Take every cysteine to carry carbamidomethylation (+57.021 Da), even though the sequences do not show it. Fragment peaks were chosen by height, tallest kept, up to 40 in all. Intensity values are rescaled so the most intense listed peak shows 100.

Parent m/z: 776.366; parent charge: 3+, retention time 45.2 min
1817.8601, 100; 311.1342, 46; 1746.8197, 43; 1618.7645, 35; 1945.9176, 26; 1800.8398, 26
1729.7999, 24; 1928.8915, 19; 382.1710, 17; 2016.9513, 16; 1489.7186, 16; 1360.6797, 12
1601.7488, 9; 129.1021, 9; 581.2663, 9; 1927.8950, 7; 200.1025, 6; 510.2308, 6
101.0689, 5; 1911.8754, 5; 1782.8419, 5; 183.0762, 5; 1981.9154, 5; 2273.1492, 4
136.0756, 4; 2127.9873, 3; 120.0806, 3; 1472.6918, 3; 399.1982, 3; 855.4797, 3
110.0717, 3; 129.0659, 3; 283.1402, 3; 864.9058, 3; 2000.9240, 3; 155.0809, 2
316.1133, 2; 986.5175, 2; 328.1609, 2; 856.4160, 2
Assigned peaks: 855.4797 y7, 986.5175 y8 +M, 1360.6797 y11 +TCI, 1489.7186 y12 +E, 1618.7645 y13 +E, 1746.8197 y14 +Q, 1817.8601 y15 +A, 1945.9176 y16 +Q, 2016.9513 y17 +A, 183.0762 b2 +(pyro)-QA, 311.1342 b3 +Q, 382.1710 b4 +A, 510.2308 b5 +Q, 581.2663 b6 +A, 1472.6918 y12-NH3, 1601.7488 y13-NH3, 1729.7999 y14-NH3, 864.9058 y14-H2O++, 1800.8398 y15-NH3, 1927.8950 y16-H2O, 1928.8915 y16-NH3, 2127.9873 y18-NH3, 155.0809 a2, 283.1402 a3, 200.1025 internal-AQ, 328.1609 internal-QAQ, 399.1982 internal-AQAQ
Ranked matches: {"(pyro)-QAQAQAQEETCIMAPRERIN": "99%"}
Mods: cyclisation to pyroglutamate on the N-terminus; Elemental formula: C94H155N31O34S2; Monoisotopic mass: 2326.0794 Da; Intensity explained: 90%; From protein: Trefoil factor 1 (Tff1, Q08423); Precursor neutral mass: 2326.076 Da

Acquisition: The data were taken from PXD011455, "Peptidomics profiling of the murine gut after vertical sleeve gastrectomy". Species of origin: Mus musculus. Digestion enzyme: none used. The experiment used Q Exactive as its mass spectrometer.